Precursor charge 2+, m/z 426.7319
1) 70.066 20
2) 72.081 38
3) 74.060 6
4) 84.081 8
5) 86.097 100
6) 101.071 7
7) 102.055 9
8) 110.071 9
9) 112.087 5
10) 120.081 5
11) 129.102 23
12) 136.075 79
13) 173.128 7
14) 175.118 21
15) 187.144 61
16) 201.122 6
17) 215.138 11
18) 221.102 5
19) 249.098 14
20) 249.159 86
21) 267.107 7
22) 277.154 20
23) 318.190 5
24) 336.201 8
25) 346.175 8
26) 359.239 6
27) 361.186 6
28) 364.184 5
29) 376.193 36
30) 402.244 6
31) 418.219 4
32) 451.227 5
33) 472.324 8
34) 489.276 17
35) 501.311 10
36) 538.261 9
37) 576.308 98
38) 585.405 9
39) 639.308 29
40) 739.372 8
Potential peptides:
#1 LYSLGSGR | 99%
Chemical formula: C37H61N11O12
Precursor mass error: -1.0 ppm
Explained intensity: 61%
Bond coverage: 5 of 7
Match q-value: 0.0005
From protein: 2',3'-cyclic-nucleotide 3'-phosphodiesterase (CNP, P06623)
Measured neutral mass: 851.449 Da
Residues whose order the peaks leave open: G5-G7
Peaks accounted for: imm. L/I at 86.097, imm. R-NH3 at 112.087, imm. Y at 136.075, int SL-CO at 173.128, y1 at 175.118, int SL at 201.122, a2 at 249.159, b2 at 277.154, b3-H2O at 346.175, y7-H2O(2+) at 361.186, b3 at 364.184, y4 at 376.193, precursor-NH3(2+) at 418.219, y5 at 489.276, y6 at 576.308, y7 at 739.372

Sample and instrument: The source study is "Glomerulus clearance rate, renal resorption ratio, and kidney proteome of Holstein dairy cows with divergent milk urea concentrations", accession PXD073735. organism=Bos taurus. Recorded for this sample: strain: German Holstein; material: kidney cortex and medulla; medium: total mixed ration, 15% crude protein. Proteolysis: trypsin. The instrument was Q Exactive HF.